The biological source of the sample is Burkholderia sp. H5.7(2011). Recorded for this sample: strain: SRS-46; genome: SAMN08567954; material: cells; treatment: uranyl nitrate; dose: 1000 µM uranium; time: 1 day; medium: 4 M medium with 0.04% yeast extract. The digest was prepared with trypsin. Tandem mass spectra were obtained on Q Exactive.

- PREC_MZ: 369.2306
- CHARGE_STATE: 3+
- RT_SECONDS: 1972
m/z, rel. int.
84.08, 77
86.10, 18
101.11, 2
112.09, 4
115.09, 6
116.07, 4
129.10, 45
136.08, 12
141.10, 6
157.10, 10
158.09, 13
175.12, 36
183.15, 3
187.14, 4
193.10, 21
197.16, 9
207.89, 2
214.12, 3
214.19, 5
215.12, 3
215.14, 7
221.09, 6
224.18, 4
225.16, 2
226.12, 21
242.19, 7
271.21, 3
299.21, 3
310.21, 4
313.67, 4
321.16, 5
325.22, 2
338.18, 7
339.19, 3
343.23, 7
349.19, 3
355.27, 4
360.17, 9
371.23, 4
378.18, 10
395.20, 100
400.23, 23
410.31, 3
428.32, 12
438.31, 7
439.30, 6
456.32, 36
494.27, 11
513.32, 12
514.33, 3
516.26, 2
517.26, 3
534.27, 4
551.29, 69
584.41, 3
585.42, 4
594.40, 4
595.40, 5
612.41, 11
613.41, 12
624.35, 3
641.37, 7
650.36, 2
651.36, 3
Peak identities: 175.12 -> y1 +R | 338.18 -> y2 +Y | 395.20 -> y3 +G | 494.27 -> y4 +V | 551.29 -> y5 +G | 650.36 -> y6 +V | 242.19 -> b2 +KL | 343.23 -> b3 +T | 456.32 -> b4 +L | 612.41 -> b6 +VG | 158.09 -> y1-17 | 321.16 -> y2-17 | 378.18 -> y3-17 | 534.27 -> y5-17 | 224.18 -> b2-18 | 225.16 -> b2-17 | 325.22 -> b3-18 | 438.31 -> b4-18 | 594.40 -> b6-18 | 101.11 -> a1 | 214.19 -> a2 | 428.32 -> a4 | 584.41 -> a6 | 129.10 -> internal-VG-28 | 157.10 -> internal-VG | 187.14 -> internal-LT-28 | 193.10 -> internal-GY-28 | 214.12 -> internal-GVG | 215.14 -> internal-LT | 221.09 -> internal-GY | 371.23 -> internal-TLVG | 84.08 -> imm K-17 | 86.10 -> imm L/I | 112.09 -> imm R-17 | 136.08 -> imm Y
Possible sequences:
  KLTLVGVGYR (prob. 99%)
Monoisotopic mass: 1104.6655 Da
Error: +4.0 ppm
Share of listed intensity explained: 77%
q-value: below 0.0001
Observed mass: 1104.670 Da
Order not fixed by the main ion series: K1-L2